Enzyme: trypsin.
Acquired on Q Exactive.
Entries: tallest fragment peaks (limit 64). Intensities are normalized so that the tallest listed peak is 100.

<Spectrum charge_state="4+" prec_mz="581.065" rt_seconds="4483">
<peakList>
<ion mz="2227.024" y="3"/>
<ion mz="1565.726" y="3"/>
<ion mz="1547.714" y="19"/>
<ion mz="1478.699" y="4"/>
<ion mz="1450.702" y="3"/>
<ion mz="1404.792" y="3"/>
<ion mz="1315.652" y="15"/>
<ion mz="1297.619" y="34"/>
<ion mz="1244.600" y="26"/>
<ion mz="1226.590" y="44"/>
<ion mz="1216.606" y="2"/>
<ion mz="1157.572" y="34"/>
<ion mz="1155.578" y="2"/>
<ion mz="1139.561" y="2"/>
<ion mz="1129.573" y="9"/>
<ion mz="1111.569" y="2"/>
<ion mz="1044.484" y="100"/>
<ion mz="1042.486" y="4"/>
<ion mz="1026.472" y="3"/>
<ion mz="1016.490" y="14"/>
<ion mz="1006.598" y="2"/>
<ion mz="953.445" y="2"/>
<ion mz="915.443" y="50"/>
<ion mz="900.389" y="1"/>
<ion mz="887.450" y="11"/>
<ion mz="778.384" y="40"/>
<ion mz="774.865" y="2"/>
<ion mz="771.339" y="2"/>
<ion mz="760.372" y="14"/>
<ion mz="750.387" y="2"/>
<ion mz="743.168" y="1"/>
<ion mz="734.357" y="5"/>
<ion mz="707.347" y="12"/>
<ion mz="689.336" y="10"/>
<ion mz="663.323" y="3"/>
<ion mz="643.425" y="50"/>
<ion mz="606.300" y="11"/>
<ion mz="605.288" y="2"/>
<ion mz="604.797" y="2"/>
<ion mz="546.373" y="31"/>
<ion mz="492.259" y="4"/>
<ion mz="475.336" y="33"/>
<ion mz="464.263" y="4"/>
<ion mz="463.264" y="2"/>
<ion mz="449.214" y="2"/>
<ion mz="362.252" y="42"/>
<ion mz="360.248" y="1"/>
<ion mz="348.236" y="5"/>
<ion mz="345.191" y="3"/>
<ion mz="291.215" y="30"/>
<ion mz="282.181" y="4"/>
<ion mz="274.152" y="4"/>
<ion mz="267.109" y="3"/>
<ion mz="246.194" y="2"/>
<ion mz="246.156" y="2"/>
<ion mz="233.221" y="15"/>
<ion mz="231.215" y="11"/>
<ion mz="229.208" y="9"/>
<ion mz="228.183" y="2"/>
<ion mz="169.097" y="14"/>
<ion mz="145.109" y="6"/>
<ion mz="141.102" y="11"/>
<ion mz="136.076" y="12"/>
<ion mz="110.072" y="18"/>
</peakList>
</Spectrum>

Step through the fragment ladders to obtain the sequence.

The precursor at m/z 581.065 with charge 4+ has a neutral mass of 2320.231 Da.

Take water plus a proton (19.018) as the start and read the y series from the C-terminus:
y1 291.215: +272.197 = K(+144.10)
y2 362.252: +71.037 = A
y3 475.336: +113.084 = L/I
y4 546.373: +71.037 = A
y5 643.425: +97.052 = P
y(n) 1006.598: +363.173 = a stretch that the mass alone does not identify
From: last y ion; to: whole peptide (MH+); difference: 1314.64 = a stretch that the mass alone does not identify

For the b series, read from the N-terminus and start from a proton (1.007):
b1 274.152: +273.145 = E with the terminal +144.10
b2 345.191: +71.039 = A
b3 492.259: +147.068 = F
b4 606.300: +114.041 = N
b5 707.347: +101.047 = T
b6 778.384: +71.037 = A
b7 915.443: +137.059 = H
b8 1044.484: +129.041 = E
b9 1157.572: +113.088 = L/I
b10 1244.600: +87.028 = S
b12 1478.699: +234.099 = a gap (could be A + Y, or F + S, or H + P, in either order)
b13 1565.726: +87.027 = S

Between the cleavages of b 1244.600 and y 1006.598, by the precursor mass: 71.05 = A
Between the cleavages of b 1478.699 and y 1006.598, by the precursor mass: 163.05 = Y
Between the cleavages of b 1565.726 and y 643.425, by the precursor mass: 113.09 = L/I

The matched peptide is [+144.1021]-EAFNTAHEISAYSLPALAK[+144.1021], calculated mass 2320.231 Da. The mass differences alone cannot distinguish L from I.

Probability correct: 0.99
Assignments: 110.072 [H immonium], 136.076 [Y immonium], 141.102 [internal PA-28], 145.109 [cleaved tag], 169.097 [internal PA], 246.156 [a1], 267.109 [internal HE], 274.152 [b1], 282.181 [internal LPA], 291.215 [y1], 345.191 [b2], 362.252 [y2], 464.263 [a3], 475.336 [y3], 492.259 [b3], 546.373 [y4], 606.300 [b4], 643.425 [y5], 689.336 [b5-18], 707.347 [b5], 750.387 [a6], 760.372 [b6-18], 778.384 [b6], 887.450 [a7], 915.443 [b7], 1006.598 [y8], 1016.490 [a8], 1026.472 [b8-18], 1044.484 [b8], 1129.573 [a9], 1139.561 [b9-18], 1157.572 [b9], 1216.606 [a10], 1226.590 [b10-18], 1244.600 [b10], 1297.619 [b11-18], 1450.702 [a12], 1478.699 [b12], 1547.714 [b13-18], 1565.726 [b13]